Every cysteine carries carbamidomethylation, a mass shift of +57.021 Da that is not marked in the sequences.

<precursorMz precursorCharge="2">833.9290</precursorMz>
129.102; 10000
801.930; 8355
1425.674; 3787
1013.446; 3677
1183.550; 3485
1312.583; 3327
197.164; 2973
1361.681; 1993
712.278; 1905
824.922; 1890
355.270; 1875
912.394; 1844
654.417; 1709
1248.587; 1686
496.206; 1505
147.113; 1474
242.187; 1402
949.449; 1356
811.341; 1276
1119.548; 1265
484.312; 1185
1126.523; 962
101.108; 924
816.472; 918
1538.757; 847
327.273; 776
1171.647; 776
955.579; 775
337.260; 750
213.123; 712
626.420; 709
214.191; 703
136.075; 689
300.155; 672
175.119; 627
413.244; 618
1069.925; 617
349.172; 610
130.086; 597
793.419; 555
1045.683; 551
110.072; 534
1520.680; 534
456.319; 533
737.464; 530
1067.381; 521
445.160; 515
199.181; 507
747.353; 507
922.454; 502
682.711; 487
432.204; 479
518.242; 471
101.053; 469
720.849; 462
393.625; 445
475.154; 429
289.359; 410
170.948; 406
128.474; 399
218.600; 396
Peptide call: KIIEGLTTVTDM[Oxidation]SDK (confidence 99%)
Monoisotopic mass: 1665.8495 Da
Error: -3.6 ppm
Share of listed intensity explained: 80%
Protein match: Uncharacterized protein (MARPO_0112s0050, A0A2R6WC40)
Taxon: Marchantia polymorpha
Explained peaks:
101.108 a1
129.102 y1-H2O
130.086 y1-NH3
147.113 y1
214.191 a2
242.187 b2
300.155 internal IEG
327.273 a3
337.260 b3-H2O
349.172 y3
355.270 b3
456.319 a4
484.312 b4
496.206 y4
626.420 a6
654.417 b6
712.278 y6
747.353 y7-CH4SO
801.930 precursor-CH4SO++
811.341 y7
824.922 precursor-H2O++
912.394 y8
949.449 y9-CH4SO
955.579 b9
1013.446 y9
1119.548 y11-CH4SO
1126.523 y10
1171.647 b11
1183.550 y11
1248.587 y12-CH4SO
1312.583 y12
1361.681 y13-CH4SO
1425.674 y13
1538.757 y14

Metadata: The sample was prepared from Marchantia polymorpha. Sample conditions: run type: fraction series; material: thallus with rhizoids; pooled conditions: Tak-1, Tak-2, Mpfer-1, Mpmri-1; extract: strong cation exchange fractionation; fraction: SCX fraction 7. The digesting enzyme was trypsin. Fragmentation: HCD; instrument: Q Exactive Plus.